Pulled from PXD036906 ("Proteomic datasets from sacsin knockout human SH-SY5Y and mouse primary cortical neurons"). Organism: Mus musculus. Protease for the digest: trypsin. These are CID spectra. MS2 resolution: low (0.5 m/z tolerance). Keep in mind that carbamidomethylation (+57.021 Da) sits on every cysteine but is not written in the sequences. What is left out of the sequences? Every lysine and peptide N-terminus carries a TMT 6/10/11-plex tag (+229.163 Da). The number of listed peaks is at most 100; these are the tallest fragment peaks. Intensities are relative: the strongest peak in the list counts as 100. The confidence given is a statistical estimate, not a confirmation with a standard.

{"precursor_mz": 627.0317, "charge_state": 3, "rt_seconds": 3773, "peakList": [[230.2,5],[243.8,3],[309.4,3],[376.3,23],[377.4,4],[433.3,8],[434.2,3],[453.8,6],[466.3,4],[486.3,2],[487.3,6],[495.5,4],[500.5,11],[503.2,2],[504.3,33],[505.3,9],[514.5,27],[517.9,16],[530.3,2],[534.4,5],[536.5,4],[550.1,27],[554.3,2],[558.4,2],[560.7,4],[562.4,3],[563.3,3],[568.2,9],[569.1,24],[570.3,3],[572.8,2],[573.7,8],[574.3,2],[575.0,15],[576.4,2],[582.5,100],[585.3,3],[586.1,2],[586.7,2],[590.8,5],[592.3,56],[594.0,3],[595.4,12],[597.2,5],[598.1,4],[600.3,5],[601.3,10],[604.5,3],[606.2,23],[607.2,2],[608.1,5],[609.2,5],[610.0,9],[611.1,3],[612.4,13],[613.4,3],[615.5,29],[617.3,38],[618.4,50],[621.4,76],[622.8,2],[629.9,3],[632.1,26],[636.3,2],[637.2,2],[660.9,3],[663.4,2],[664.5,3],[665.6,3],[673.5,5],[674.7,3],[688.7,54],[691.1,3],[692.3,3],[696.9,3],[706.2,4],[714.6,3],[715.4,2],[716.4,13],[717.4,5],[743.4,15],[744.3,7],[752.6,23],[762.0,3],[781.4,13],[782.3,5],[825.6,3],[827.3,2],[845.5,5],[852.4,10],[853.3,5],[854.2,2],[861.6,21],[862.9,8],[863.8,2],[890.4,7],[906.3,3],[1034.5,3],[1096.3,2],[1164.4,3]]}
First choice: RAQSYAQEVLQK
Probability: 99%
Modifications: only the fixed ones; Calculated mass: 1878.0729 Da; Error: +0.2 ppm; Cleavages seen: 6 of 11; Taxon: Mus musculus
Ions assigned:
582.5 b8²⁺
621.4 precursor-H2O³⁺
688.7 b10²⁺
617.3 y3
504.3 y2
632.1 b9²⁺
752.6 b11²⁺
376.3 y1
517.9 b7²⁺
743.4 b11-H2O²⁺
716.4 y4
595.4 y8-H2O²⁺
505.3 y2 13C
568.2 b3-NH3
845.5 y5
717.4 y4 13C
377.4 y1 13C
585.3 b3
1034.5 b7